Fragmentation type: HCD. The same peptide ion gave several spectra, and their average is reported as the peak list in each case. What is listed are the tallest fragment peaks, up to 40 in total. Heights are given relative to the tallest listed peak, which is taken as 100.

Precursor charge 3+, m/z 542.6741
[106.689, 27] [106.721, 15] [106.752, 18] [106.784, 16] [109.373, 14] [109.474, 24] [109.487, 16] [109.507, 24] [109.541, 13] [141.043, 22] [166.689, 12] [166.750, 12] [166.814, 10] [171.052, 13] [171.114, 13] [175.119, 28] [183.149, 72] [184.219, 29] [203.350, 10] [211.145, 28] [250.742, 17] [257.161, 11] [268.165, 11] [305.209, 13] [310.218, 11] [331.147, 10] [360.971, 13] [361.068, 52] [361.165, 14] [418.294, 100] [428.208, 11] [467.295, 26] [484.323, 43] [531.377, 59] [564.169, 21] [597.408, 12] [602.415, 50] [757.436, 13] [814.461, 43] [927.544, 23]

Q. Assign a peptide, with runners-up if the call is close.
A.
1) [+304.2054]-LLAPLGC[+57.0215]LPIVR | 0.99

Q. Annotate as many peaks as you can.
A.
175.12  y1
484.32  y4
597.41  y5
757.44  y6
814.46  y7
927.54  y8
418.29  b1
531.38  b2
602.42  b3
257.16  y2-NH3
467.30  y4-NH3
171.11  internal-LG
183.15  internal-PL-CO
211.15  internal-PL
268.17  internal-PLG
331.15  internal-LGC[+57.0215]
305.21  intact tag

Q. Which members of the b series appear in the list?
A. b1, b2 and b3.